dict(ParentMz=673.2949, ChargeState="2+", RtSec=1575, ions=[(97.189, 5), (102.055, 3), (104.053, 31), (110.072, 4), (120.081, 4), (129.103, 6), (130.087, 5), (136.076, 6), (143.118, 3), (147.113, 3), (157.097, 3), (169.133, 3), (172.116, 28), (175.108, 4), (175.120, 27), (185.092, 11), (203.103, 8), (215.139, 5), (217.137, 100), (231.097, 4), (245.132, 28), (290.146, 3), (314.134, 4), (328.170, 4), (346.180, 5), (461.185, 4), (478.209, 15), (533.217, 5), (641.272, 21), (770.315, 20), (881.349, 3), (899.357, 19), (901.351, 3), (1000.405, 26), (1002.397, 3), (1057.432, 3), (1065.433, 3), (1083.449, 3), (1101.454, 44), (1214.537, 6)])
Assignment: MLTTEEYGMDR (prob. 99%)
Calculated monoisotopic mass: 1344.5690 Da; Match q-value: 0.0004; Protein match: Vitellogenin A (VgA, A0A1L5LBJ0); Position in protein: 260-270; Peptide ends: one end was not made by the enzyme; Order not fixed by the main ion series: G8-M9
Interpreted peaks: imm E 102.055, imm M 104.053, imm Y 136.076, internal TT-CO 175.108, y1 175.120, internal TT-H2O 185.092, internal TT 203.103, internal LT 215.139, a2 217.137, internal TE 231.097, b2 245.132, y2 290.146, b3-H2O 328.170, b3 346.180, y4-NH3 461.185, y4 478.209, y5 641.272, y6 770.315, y7-H2O 881.349, y7 899.357, y8 1000.405, y9-H2O 1083.449, y9 1101.454, y10 1214.537

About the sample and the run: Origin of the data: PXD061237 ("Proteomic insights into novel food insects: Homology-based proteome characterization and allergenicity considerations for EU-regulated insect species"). Conditions of this sample: material: dried whole insect powder. Digestion enzyme: trypsin. The instrument used was Q Exactive HF.